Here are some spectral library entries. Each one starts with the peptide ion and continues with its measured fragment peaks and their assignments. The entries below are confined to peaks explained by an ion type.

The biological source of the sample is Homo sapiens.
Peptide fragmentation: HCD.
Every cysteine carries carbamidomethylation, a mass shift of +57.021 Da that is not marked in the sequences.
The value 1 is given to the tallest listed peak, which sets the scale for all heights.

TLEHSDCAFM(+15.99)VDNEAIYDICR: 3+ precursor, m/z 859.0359
mz=110.07 int=0.11 "imm. H"
mz=120.08 int=0.42 "imm. F"
mz=136.08 int=0.10 "imm. Y"
mz=175.12 int=0.20 "y1"
mz=185.13 int=0.05 "internal-AI"
mz=187.14 int=0.12 "a2"
mz=215.14 int=0.07 "b2"
mz=219.12 int=0.08 "internal-M(+15.99)V-CO"
mz=230.08 int=0.06 "internal-DN"
mz=244.09 int=0.10 "internal-NE"
mz=247.11 int=0.06 "internal-M(+15.99)V"
mz=295.11 int=0.07 "internal-FM(+15.99)"
mz=315.13 int=0.07 "internal-NEA"
mz=318.12 int=0.13 "y2-NH3"
mz=335.15 int=0.14 "y2"
mz=359.12 int=0.11 "internal-DNE"
mz=362.14 int=0.09 "internal-M(+15.99)VD"
mz=430.16 int=0.06 "internal-DNEA"
mz=431.21 int=0.05 "y3-NH3"
mz=448.23 int=0.45 "y3"
mz=453.25 int=0.05 "a4"
mz=457.69 int=0.10 "b8++"
mz=481.24 int=0.12 "b4"
mz=509.20 int=0.06 "internal-FM(+15.99)VD"
mz=531.22 int=0.09 "b9++"
mz=563.26 int=0.30 "y4"
mz=568.27 int=0.07 "b5"
mz=604.74 int=0.08 "b10++"
mz=683.30 int=0.13 "b6"
mz=709.29 int=0.06 "y5-NH3"
mz=726.32 int=1.00 "y5"
mz=833.32 int=0.05 "b14++"
mz=833.82 int=0.07 "b14++ isotope"
mz=839.41 int=0.54 "y6"
mz=843.33 int=0.16 "b7"
mz=910.45 int=0.71 "y7"
mz=914.37 int=0.58 "b8"
mz=1033.44 int=0.10 "a9"
mz=1039.49 int=0.20 "y8"
mz=1043.42 int=0.06 "b9-H2O"
mz=1061.44 int=0.46 "b9"
mz=1153.53 int=0.23 "y9"
mz=1208.47 int=0.30 "b10"
mz=1251.54 int=0.12 "y10-NH3"
mz=1268.56 int=0.37 "y10"
mz=1350.59 int=0.07 "y11-NH3"
mz=1367.63 int=0.14 "y11"
Estimated confidence: 99%

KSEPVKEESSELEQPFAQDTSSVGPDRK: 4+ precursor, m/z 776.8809
mz=129.10 int=0.63 "y1-H2O"
mz=217.08 int=0.15 "internal-SE"
mz=217.13 int=0.33 "internal-PF-CO"
mz=240.10 int=0.17 "internal-EQ-H2O"
mz=243.13 int=0.14 "internal-EL"
mz=244.09 int=0.10 "internal-QD"
mz=244.13 int=0.12 "internal-SVG"
mz=245.13 int=0.21 "internal-PF"
mz=258.11 int=0.11 "internal-EQ"
mz=303.21 int=0.32 "y2"
mz=316.17 int=0.17 "internal-PFA"
mz=345.18 int=0.28 "b3"
mz=444.22 int=0.23 "internal-QPFA"
mz=515.29 int=0.22 "y4"
mz=541.30 int=0.23 "b5"
mz=559.25 int=0.17 "internal-PFAQD"
mz=572.31 int=0.67 "y5"
mz=606.79 int=0.10 "b11-H2O++"
mz=615.80 int=0.13 "b11++"
mz=630.81 int=0.18 "y12++"
mz=671.38 int=0.22 "y6"
mz=672.34 int=0.20 "b12++"
mz=704.35 int=0.15 "y13++"
mz=736.86 int=0.23 "b13++"
mz=743.87 int=0.10 "y14-H2O++"
mz=744.36 int=0.14 "y14-NH3++"
mz=752.87 int=1.00 "y14++"
mz=758.41 int=0.24 "y7"
mz=792.38 int=0.15 "b14-NH3++"
mz=800.89 int=0.33 "b14++"
mz=807.90 int=0.18 "y15-H2O++"
mz=808.39 int=0.28 "y15-NH3++"
mz=845.45 int=0.46 "y8"
mz=927.48 int=0.12 "b8"
mz=937.97 int=0.10 "y17++"
mz=946.49 int=0.35 "y9"
mz=1061.52 int=0.47 "y10"
mz=1189.58 int=0.29 "y11"
mz=1230.58 int=0.16 "b11"
mz=1260.62 int=0.39 "y12"
mz=1407.69 int=0.14 "y13"
mz=1472.71 int=0.19 "b13"
mz=1504.74 int=0.27 "y14"
mz=1600.76 int=0.10 "b14"
mz=1601.77 int=0.11 "b14 isotope"
Estimated confidence: 99%

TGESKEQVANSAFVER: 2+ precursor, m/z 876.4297
mz=159.08 int=0.13 "b2"
mz=175.12 int=0.25 "y1"
mz=216.13 int=0.32 "internal-SK"
mz=240.13 int=0.08 "internal-KE-H2O"
mz=258.14 int=0.09 "internal-KE"
mz=288.12 int=0.20 "b3"
mz=304.16 int=0.08 "y2"
mz=327.17 int=0.12 "internal-ESK-H2O"
mz=345.18 int=0.14 "internal-ESK"
mz=357.14 int=0.09 "b4-H2O"
mz=375.15 int=0.15 "b4"
mz=403.23 int=0.09 "y3"
mz=503.25 int=0.10 "b5"
mz=550.30 int=0.10 "y4"
mz=614.28 int=0.20 "b6-H2O"
mz=621.33 int=0.08 "y5"
mz=632.29 int=0.24 "b6"
mz=689.36 int=0.16 "y12++"
mz=708.37 int=0.17 "y6"
mz=732.88 int=0.13 "y13++"
mz=760.35 int=0.13 "b7"
mz=822.41 int=0.34 "y7"
mz=859.42 int=0.14 "b8"
mz=867.42 int=0.10 "prec-H2O++"
mz=893.45 int=1.00 "y8"
mz=992.52 int=0.61 "y9"
mz=1102.57 int=0.07 "y10-H2O"
mz=1103.55 int=0.12 "y10-NH3"
mz=1120.57 int=0.68 "y10"
mz=1231.61 int=0.09 "y11-H2O"
mz=1249.62 int=0.87 "y11"
mz=1377.71 int=0.12 "y12"
mz=1464.74 int=0.09 "y13"
Estimated confidence: 99%

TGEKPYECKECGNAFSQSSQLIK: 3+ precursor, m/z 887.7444
mz=101.07 int=0.16 "imm. Q"
mz=120.08 int=0.23 "imm. F"
mz=129.10 int=0.05 "y1-H2O"
mz=130.09 int=0.15 "y1-NH3"
mz=147.11 int=0.28 "y1"
mz=260.20 int=0.16 "y2"
mz=373.28 int=0.05 "y3"
mz=390.17 int=0.20 "internal-PYE"
mz=550.20 int=0.11 "internal-PYEC"
mz=588.37 int=0.12 "y5"
mz=675.40 int=0.32 "y6"
mz=803.46 int=0.28 "y7"
mz=890.49 int=1.00 "y8"
mz=1037.56 int=0.68 "y9"
mz=1108.60 int=0.30 "y10"
mz=1115.00 int=0.06 "y19-NH3++"
mz=1123.51 int=0.06 "y19++"
mz=1124.02 int=0.13 "y19++ isotope"
mz=1222.64 int=0.06 "y11"
mz=1279.66 int=0.10 "y12"
Estimated confidence: 99%

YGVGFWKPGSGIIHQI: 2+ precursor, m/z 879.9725
mz=110.07 int=0.73 "imm. H"
mz=120.08 int=0.11 "imm. F"
mz=136.08 int=0.17 "imm. Y"
mz=159.09 int=0.44 "imm. W"
mz=221.09 int=0.31 "b2"
mz=242.15 int=0.40 "y2-H2O"
mz=243.13 int=0.34 "y2-NH3"
mz=251.15 int=0.16 "internal-IH"
mz=260.16 int=0.24 "y2"
mz=266.12 int=0.44 "internal-HQ"
mz=315.18 int=0.37 "internal-WK"
mz=334.16 int=0.13 "internal-FW"
mz=361.18 int=0.09 "internal-GVGF"
mz=377.18 int=0.17 "b4"
mz=379.21 int=0.13 "y3-H2O"
mz=391.18 int=0.12 "internal-GFW"
mz=397.22 int=0.93 "y3"
mz=412.22 int=0.28 "internal-PGSGI"
mz=496.26 int=0.35 "a5"
mz=510.30 int=0.15 "y4"
mz=519.27 int=0.09 "internal-GFWK"
mz=524.25 int=0.14 "b5"
mz=525.30 int=0.25 "y10++"
mz=682.33 int=0.25 "a6"
mz=710.33 int=0.24 "b6"
mz=750.39 int=0.10 "b14++"
mz=824.46 int=0.12 "y8"
mz=838.42 int=0.16 "b7"
mz=904.49 int=0.22 "y9-NH3"
mz=921.52 int=1.00 "y9"
mz=1049.61 int=0.21 "y10"
mz=1136.55 int=0.12 "b11"
mz=1221.64 int=0.10 "a12"
mz=1235.69 int=0.14 "y11"
mz=1249.64 int=0.27 "b12"
mz=1362.72 int=0.42 "b13"
mz=1499.77 int=0.10 "b14"
Estimated confidence: 99%